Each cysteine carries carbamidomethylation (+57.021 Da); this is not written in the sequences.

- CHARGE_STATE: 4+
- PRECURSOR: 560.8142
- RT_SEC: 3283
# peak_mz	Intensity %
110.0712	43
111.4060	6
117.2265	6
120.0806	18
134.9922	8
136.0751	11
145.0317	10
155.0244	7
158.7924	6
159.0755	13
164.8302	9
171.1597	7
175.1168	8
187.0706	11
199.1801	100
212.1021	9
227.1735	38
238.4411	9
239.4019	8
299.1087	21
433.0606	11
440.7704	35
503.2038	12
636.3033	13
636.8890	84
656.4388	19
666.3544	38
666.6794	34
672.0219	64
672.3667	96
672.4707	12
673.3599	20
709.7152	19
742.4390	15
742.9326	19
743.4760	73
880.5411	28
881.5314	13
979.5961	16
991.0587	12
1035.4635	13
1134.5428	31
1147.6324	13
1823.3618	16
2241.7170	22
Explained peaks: 175.1168: y1, 656.4388: y6, 743.4760: y7, 880.5411: y8, 440.7704: y8^2+, 979.5961: y9, 636.8890: y12^2+, 742.4390: y14^2+, 672.0219: y18^3+, 709.7152: y19^3+, 227.1735: b2, 199.1801: a2, 159.0755: internal SA, 212.1021: internal PN, 110.0712: immonium H, 120.0806: immonium F
Leading candidate: ILFMDHPNPPVVHSALLALR - strong
Modified residues: none
Molecular formula: C104H166N28O25S
Theoretical neutral mass: 2239.2300 Da
Precursor mass error: -1.0 ppm
Protein match: Armadillo repeat-containing protein 1 (ARMC1, Q9NVT9)
Protein positions: 45-64
Measured neutral mass: 2239.228 Da
Residues the ladder does not order: F3-H6, P7-N8, P9-V11, A15-L19

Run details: Sample organism: Homo sapiens. Precursors were fragmented using HCD.